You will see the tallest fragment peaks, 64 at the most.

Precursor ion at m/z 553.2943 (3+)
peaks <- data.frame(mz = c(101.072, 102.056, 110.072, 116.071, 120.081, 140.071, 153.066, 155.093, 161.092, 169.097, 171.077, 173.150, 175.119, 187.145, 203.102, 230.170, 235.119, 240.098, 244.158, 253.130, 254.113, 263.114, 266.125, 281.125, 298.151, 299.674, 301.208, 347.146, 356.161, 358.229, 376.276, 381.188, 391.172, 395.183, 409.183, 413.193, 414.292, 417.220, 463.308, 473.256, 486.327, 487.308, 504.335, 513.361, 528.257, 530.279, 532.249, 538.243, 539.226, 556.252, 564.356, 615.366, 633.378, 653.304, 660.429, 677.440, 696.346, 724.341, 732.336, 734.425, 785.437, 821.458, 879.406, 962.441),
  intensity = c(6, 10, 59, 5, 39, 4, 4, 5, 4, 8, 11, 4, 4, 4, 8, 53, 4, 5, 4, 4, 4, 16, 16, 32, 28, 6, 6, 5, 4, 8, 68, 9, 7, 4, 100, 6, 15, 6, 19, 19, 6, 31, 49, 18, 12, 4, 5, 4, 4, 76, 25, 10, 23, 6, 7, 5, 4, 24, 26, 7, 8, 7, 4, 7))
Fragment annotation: {"immonium Q": 101.072, "immonium E": 102.056, "immonium H": 110.072, "a1": 116.071, "immonium F": 120.081, "int PA": 169.097, "intact tag": 230.170, "y2-NH3^2+": 244.158, "a2": 253.130, "b2-H2O": 263.114, "int HQ": 266.125, "b2": 281.125, "y1": 376.276, "a3": 381.188, "b3-H2O": 391.172, "b3": 409.183, "int HQF": 413.193, "y2-H2O": 486.327, "y2-NH3": 487.308, "y2": 504.335, "a4": 528.257, "b4-H2O": 538.243, "b4-NH3": 539.226, "b4": 556.252, "y3-H2O": 615.366, "y3": 633.378, "b5": 653.304, "a6": 696.346, "b6": 724.341, "y4": 734.425, "y5": 821.458}
Leading candidate: (+42.01)-THQFPALSTEQK(+229.16) [confident]
Precursor mass error: -3.8 ppm
Share of listed intensity explained: 71%
Cleavages seen: 10 of 11
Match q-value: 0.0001
Protein match: Fructose-bisphosphate aldolase B (aldob, Q8JH71)
Organism: Danio rerio
Stretches of unproven order: T1-H2

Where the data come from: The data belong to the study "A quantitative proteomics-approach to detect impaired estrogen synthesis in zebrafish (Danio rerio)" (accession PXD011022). The sample was sourced from Danio rerio. Sample details: material: liver; time: 21 days exposure. Digested with trypsin. For these measurements the instrument was Q Exactive.